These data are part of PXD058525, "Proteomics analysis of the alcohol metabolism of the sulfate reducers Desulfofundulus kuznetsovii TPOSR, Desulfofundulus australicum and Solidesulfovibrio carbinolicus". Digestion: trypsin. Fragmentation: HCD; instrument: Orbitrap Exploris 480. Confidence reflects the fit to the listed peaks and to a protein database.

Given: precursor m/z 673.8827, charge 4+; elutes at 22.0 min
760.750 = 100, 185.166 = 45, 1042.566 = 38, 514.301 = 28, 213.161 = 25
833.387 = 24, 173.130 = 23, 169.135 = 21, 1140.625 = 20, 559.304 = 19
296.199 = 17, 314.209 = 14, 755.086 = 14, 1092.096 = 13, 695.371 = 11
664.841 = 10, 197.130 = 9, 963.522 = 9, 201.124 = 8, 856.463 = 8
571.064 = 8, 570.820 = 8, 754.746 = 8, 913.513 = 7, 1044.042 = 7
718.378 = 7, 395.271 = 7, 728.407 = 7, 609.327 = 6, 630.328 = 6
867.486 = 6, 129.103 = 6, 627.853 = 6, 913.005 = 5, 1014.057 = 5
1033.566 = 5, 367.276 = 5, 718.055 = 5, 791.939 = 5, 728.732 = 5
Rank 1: LVTVPVGTTLEEAKHHLHANRIEK 99%
Elemental formula: C119H198N36O35
Theoretical neutral mass: 2691.4820 Da
Share of listed intensity explained: 73%
From protein: Inosine-5'-monophosphate dehydrogenase (guaB, A0A4P6HQZ5)
Neutral mass: 2691.502 Da
Residues the ladder does not order: L1-V2, E12-K14, H15-L17, H18-K24
Marked peaks: y7 = 867.486, y10^2 = 627.853, y13^2 = 791.939, y14^2 = 856.463, y15^2 = 913.005, y16^2 = 963.522, y17^2 = 1014.057, y18^2 = 1042.566, y18^3 = 695.371, y19^2 = 1092.096, y19^3 = 728.407, y20^2 = 1140.625, y20^3 = 760.750, b2 = 213.161, b3 = 314.209, b17^2 = 913.513, y1-18 = 129.103, y18-18^2 = 1033.566, b3-18 = 296.199, b4-18 = 395.271, a2 = 185.166, internal-VP-28 = 169.135, internal-VT-28 = 173.130, internal-VP = 197.130, internal-VT = 201.124